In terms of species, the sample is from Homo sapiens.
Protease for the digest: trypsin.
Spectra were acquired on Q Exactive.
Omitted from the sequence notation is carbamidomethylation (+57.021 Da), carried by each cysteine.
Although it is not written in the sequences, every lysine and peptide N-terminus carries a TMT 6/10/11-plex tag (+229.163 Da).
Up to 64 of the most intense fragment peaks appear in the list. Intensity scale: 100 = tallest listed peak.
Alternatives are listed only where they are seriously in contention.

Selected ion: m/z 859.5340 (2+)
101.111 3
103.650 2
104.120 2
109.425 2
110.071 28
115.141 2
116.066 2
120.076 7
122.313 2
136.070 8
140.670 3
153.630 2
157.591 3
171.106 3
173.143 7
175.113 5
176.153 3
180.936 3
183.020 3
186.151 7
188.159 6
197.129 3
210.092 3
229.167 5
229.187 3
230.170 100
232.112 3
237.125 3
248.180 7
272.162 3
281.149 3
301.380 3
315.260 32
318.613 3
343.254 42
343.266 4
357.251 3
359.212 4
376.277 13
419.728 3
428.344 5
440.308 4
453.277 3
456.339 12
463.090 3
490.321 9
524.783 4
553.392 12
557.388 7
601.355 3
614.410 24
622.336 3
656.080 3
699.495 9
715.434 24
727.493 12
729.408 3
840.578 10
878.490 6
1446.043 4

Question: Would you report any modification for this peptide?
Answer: No, none to report.

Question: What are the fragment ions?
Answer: 376.277 y1 +K, 490.321 y2 +N, 715.434 y4 +PQ, 878.490 y5 +Y, 343.254 b1 +L, 456.339 b2 +I, 557.388 b3 +T, 614.410 b4 +G, 727.493 b5 +I, 840.578 b6 +I, 601.355 y3-NH3, 315.260 a1, 428.344 a2, 699.495 a5, 272.162 internal-ITG, 230.170 tag ion

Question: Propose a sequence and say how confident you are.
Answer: LITGIIYPQNK
Chance of being right: 0.99

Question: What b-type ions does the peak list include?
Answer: b1, b2, b3, b4, b5 and b6.

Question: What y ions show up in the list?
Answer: y1, y2, y4 and y5.

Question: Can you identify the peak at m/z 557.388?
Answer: The identity of the m/z 557.388 peak is b3: the first 3 residues (LIT), charge 1+.